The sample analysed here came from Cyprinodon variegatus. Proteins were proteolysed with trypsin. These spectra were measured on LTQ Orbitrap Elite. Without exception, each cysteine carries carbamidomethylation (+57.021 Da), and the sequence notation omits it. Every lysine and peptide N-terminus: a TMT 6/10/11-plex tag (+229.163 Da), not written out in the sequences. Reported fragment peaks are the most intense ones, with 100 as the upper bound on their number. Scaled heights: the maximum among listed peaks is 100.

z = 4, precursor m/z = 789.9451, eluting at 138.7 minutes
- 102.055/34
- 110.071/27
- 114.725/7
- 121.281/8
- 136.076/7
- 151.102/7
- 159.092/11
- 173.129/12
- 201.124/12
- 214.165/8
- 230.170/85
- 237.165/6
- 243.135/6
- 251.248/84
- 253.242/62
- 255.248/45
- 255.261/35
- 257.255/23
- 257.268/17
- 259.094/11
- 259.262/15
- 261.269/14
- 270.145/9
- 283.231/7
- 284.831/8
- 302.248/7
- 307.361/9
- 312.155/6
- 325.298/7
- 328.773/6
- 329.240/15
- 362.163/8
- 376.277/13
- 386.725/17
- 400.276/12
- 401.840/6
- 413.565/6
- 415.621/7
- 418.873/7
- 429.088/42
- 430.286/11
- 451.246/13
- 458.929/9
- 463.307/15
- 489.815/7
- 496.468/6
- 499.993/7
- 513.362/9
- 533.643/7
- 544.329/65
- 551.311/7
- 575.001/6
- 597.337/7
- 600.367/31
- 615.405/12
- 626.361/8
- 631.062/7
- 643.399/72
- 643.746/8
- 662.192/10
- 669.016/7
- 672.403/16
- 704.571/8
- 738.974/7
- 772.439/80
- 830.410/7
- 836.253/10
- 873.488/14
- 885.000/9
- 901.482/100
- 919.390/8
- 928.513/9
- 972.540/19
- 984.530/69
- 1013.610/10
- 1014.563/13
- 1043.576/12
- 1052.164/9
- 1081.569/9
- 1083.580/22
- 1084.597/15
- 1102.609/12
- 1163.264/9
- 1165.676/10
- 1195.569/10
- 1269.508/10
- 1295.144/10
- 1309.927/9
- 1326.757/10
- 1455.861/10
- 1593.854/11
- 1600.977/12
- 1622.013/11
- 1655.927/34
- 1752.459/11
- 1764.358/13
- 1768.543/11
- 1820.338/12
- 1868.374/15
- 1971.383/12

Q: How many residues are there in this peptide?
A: Number of residues: 23.

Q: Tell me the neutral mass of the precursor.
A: Applying (m/z − 1.00728) × 4 yields 3155.751 Da.

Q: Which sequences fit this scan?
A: VTNVEELSISSLGAWKPTADHSK
Est. probability: 99%

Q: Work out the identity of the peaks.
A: 376.277 y1 | 463.307 y2 | 600.367 y3 | 984.530 y7 | 533.643 y10^3+ | 1655.927 y11 | 885.000 y12^2+ | 329.240 b1 | 430.286 b2 | 544.329 b3 | 643.399 b4 | 772.439 b5 | 901.482 b6 | 1014.563 b7 | 1083.580 b8-18 | 615.405 a4 | 873.488 a6 | 270.145 PTA internal | 672.403 GAWK internal | 102.055 E immonium | 110.071 H immonium | 159.092 W immonium | 230.170 intact tag

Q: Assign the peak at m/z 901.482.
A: Peak at m/z 901.482, assigned b6: the first 6 residues (VTNVEE), charge 1+.

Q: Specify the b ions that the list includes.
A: b1, b2, b3, b4, b5, b6 and b7.

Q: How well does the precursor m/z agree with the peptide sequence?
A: Error +2.5 ppm vs. calculated m/z 789.9432.